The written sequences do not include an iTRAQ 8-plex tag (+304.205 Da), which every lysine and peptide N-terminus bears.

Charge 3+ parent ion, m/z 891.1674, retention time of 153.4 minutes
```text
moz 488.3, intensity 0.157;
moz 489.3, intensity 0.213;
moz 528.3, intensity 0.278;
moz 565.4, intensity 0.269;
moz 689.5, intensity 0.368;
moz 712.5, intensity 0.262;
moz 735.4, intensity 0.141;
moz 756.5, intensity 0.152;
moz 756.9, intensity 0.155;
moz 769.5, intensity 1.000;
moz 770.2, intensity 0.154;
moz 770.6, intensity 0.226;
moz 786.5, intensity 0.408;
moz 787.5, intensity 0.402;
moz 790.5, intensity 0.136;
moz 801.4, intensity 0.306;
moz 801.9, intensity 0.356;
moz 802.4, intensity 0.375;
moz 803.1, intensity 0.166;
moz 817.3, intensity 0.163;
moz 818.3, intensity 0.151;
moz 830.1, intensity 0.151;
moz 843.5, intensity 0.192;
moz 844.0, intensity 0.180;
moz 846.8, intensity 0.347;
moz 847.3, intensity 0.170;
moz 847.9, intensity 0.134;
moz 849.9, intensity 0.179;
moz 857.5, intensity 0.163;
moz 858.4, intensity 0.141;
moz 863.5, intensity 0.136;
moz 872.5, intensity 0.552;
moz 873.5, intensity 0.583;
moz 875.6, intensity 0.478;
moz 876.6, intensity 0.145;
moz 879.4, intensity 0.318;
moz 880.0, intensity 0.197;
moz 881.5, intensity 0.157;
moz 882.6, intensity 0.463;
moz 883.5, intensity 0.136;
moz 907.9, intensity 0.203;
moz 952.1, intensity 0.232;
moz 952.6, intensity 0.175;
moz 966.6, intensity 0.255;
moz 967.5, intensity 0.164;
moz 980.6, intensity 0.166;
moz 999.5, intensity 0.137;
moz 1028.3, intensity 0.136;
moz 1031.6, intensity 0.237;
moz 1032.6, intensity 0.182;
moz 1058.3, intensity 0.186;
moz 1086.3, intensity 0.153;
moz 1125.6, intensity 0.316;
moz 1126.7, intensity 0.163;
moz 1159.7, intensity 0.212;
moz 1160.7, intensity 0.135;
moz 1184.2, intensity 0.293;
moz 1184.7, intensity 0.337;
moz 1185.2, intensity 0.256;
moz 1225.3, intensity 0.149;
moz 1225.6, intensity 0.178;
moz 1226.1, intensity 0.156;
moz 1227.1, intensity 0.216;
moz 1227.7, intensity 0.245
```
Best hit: LTAVSVGVQGSGWGWLGFNK (prob. 90%)
Modified residues: only the fixed ones
Elemental formula: C110[13C]14H191N31[15N]2O32
Calculated mass: 2670.4743 Da
Precursor error: +2.3 ppm
Bonds covered: 10 of 19
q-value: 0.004
Taxon: Rattus norvegicus
Fragment annotation:
```text
moz 488.3, intensity 0.157, ion ?;
moz 489.3, intensity 0.213, ion ?;
moz 528.3, intensity 0.278, ion ?;
moz 565.4, intensity 0.269, ion y2;
moz 689.5, intensity 0.368, ion b4;
moz 712.5, intensity 0.262, ion y3;
moz 735.4, intensity 0.141, ion ?;
moz 756.5, intensity 0.152, ion ?;
moz 756.9, intensity 0.155, ion y11++;
moz 769.5, intensity 1.000, ion y4;
moz 770.2, intensity 0.154, ion ?;
moz 770.6, intensity 0.226, ion ?;
moz 786.5, intensity 0.408, ion ?;
moz 787.5, intensity 0.402, ion ?;
moz 790.5, intensity 0.136, ion ?;
moz 801.4, intensity 0.306, ion ?;
moz 801.9, intensity 0.356, ion ?;
moz 802.4, intensity 0.375, ion b14++;
moz 803.1, intensity 0.166, ion ?;
moz 817.3, intensity 0.163, ion ?;
moz 818.3, intensity 0.151, ion ?;
moz 830.1, intensity 0.151, ion ?;
moz 843.5, intensity 0.192, ion ?;
moz 844.0, intensity 0.180, ion ?;
moz 846.8, intensity 0.347, ion ?;
moz 847.3, intensity 0.170, ion ?;
moz 847.9, intensity 0.134, ion ?;
moz 849.9, intensity 0.179, ion ?;
moz 857.5, intensity 0.163, ion ?;
moz 858.4, intensity 0.141, ion ?;
moz 863.5, intensity 0.136, ion ?;
moz 872.5, intensity 0.552, ion ?;
moz 873.5, intensity 0.583, ion ?;
moz 875.6, intensity 0.478, ion b6;
moz 876.6, intensity 0.145, ion b6 M+1;
moz 879.4, intensity 0.318, ion ?;
moz 880.0, intensity 0.197, ion ?;
moz 881.5, intensity 0.157, ion ?;
moz 882.6, intensity 0.463, ion y5;
moz 883.5, intensity 0.136, ion y5 M+1;
moz 907.9, intensity 0.203, ion ?;
moz 952.1, intensity 0.232, ion b16++;
moz 952.6, intensity 0.175, ion ?;
moz 966.6, intensity 0.255, ion ?;
moz 967.5, intensity 0.164, ion ?;
moz 980.6, intensity 0.166, ion b17++;
moz 999.5, intensity 0.137, ion ?;
moz 1028.3, intensity 0.136, ion ?;
moz 1031.6, intensity 0.237, ion b8;
moz 1032.6, intensity 0.182, ion b8 M+1;
moz 1058.3, intensity 0.186, ion ?;
moz 1086.3, intensity 0.153, ion ?;
moz 1125.6, intensity 0.316, ion y7;
moz 1126.7, intensity 0.163, ion y7 M+1;
moz 1159.7, intensity 0.212, ion b9;
moz 1160.7, intensity 0.135, ion b9 M+1;
moz 1184.2, intensity 0.293, ion ?;
moz 1184.7, intensity 0.337, ion ?;
moz 1185.2, intensity 0.256, ion ?;
moz 1225.3, intensity 0.149, ion ?;
moz 1225.6, intensity 0.178, ion ?;
moz 1226.1, intensity 0.156, ion ?;
moz 1227.1, intensity 0.216, ion ?;
moz 1227.7, intensity 0.245, ion ?
```

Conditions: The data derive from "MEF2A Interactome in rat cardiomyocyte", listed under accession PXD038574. The biological source of the sample is Rattus norvegicus. Anti-Flag magnetic bead IP, acidic elution, trypsin digestion, iTRAQ 6-plex labelling, pooled, C18 desalting and high-pH reversed-phase fractionation; nano-LC C18 on Orbitrap Fusion with SPS-MS3 quantification. The sample: strain: Sprague Dawley; material: primary neonatal cardiomyocytes; treatment: anti-Flag immunoprecipitation; medium: DMEM/F12 with 10% fetal bovine serum; mixed conditions: 3 Flag-MEF2A transfected and 3 non-transfected control IPs. Digest: trypsin. Fragmentation by CID; spectra measured on Orbitrap Fusion. Low-resolution MS/MS; allow 0.5 m/z on fragment masses.